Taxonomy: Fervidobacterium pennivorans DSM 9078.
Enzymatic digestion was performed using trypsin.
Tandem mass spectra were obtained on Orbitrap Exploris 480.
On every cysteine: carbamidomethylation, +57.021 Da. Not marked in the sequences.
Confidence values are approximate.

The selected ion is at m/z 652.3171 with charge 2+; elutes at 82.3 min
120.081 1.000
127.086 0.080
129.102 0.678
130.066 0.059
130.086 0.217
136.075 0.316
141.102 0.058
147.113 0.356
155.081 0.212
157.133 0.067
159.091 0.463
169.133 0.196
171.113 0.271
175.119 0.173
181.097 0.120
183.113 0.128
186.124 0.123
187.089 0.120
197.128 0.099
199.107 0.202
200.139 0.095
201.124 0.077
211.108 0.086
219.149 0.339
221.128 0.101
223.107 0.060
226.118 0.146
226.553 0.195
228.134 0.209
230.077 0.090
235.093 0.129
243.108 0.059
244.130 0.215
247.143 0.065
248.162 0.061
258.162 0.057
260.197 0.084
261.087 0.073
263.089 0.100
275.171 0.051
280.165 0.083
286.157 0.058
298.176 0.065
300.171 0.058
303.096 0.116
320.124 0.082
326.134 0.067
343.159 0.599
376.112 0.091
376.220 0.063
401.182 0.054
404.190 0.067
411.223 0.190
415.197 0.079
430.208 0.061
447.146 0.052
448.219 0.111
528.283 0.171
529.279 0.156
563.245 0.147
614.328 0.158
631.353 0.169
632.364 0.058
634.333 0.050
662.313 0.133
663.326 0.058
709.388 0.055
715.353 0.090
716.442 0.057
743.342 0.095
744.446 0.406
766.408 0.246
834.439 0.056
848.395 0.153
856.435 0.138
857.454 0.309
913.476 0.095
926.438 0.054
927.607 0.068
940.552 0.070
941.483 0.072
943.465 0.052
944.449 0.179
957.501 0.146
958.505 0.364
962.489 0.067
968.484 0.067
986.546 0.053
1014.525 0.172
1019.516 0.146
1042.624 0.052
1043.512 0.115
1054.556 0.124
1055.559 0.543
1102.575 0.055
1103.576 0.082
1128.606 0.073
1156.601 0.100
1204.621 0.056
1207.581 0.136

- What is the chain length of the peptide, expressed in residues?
  Number of residues: 10.

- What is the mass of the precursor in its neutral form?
  1302.620 Da; that is (m/z − 1.00728) times 2.

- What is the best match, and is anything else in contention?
  LNDLWVDKWD
Confidence: near certain, 99%

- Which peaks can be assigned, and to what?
  159.091  immonium W
200.139  a2
211.108  b2-NH3
228.134  b2
320.124  y2
326.134  b3-NH3
343.159  b3
430.208  y3-H2O
448.219  y3
563.245  y4
662.313  y5
848.395  y6
943.465  y7-H2O
944.449  y7-NH3

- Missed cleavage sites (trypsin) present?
  missed=1; after K8.

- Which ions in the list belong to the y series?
  y2, y3, y4, y5 and y6.

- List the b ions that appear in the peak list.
  b2 and b3.